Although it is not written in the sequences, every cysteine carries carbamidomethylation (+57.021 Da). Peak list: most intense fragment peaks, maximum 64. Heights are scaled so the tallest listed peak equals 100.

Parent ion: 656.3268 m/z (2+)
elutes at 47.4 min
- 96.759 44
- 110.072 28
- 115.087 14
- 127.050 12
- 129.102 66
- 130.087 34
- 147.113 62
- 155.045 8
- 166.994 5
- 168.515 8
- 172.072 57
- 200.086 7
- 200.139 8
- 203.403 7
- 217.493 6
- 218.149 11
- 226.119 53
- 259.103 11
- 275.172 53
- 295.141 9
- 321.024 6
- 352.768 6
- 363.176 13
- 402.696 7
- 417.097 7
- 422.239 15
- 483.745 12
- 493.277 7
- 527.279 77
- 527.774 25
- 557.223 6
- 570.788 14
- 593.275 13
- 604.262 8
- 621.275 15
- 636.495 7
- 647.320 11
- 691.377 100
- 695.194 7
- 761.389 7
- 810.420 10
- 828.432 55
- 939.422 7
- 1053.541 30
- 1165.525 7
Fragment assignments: y1 +K (147.113), y2 +A (218.149), y3 +G (275.172), y4 +F (422.239), y5 +A (493.277), y7 +PT (691.377), y8 +H (828.432), y10 +PQ (1053.541), y10(2+) (527.279), y11(2+) +S (570.788), b2 +GN (172.072), b3 +S (259.103), b6 +PQH (621.275), b12 (1165.525), y1-H2O (129.102), y1-NH3 (130.087), y2-H2O (200.139), y8-H2O (810.420), b2-NH3 (155.045), a6 (593.275), precursor-H2O(2+) (647.320), PQ internal (226.119), PQH internal (363.176), H immonium (110.072)
Top candidate: GNSPQHPTAFGAK
Probability: 99%
Other contenders: -
Modifications: none | Mass error: +1.8 ppm | Backbone bonds with an ion: 9 of 12 | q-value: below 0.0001 | Residues the ladder does not order: G1-N2, P4-Q5, P7-T8

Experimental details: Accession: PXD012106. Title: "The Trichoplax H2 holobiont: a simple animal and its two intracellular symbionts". The biological source of the sample is Trichoplax sp. H2. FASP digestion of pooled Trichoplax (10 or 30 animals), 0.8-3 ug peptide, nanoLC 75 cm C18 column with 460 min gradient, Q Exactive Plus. Conditions of this sample: material: whole animals. Digested with trypsin. Fragmentation used: HCD.